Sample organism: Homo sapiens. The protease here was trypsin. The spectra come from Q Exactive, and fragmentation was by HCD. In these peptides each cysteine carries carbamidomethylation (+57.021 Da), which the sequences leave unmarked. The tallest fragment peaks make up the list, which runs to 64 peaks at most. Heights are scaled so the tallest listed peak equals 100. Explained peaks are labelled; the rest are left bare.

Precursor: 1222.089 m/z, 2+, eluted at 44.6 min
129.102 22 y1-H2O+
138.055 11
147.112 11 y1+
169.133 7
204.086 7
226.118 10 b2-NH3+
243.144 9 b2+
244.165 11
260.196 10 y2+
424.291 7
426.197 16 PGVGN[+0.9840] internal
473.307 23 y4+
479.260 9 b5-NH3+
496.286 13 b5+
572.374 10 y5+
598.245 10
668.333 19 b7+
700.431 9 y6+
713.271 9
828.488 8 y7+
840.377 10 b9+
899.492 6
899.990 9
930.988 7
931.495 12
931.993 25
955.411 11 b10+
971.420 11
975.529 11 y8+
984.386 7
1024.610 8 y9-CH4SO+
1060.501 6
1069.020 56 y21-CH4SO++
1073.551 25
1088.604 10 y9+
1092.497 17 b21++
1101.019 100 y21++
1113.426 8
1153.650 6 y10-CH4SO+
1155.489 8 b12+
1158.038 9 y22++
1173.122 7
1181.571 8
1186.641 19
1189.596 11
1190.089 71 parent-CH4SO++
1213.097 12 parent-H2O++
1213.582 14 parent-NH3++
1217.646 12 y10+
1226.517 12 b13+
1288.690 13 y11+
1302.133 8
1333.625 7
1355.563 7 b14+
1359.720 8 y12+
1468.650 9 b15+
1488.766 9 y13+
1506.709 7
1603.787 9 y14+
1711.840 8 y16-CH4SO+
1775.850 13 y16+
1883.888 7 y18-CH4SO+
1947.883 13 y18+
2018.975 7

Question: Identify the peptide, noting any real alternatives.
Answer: KNPGVGN[+0.9840]GDDEAAELM[+15.9949]QQVNVLK 0.98

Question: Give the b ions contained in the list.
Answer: b2, b5, b7, b9, b10, b12, b13, b14, b15 and b21.

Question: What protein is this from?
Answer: Microtubule-associated protein RP/EB family member 1 (MAPRE1, Q15691), residues 182 to 204.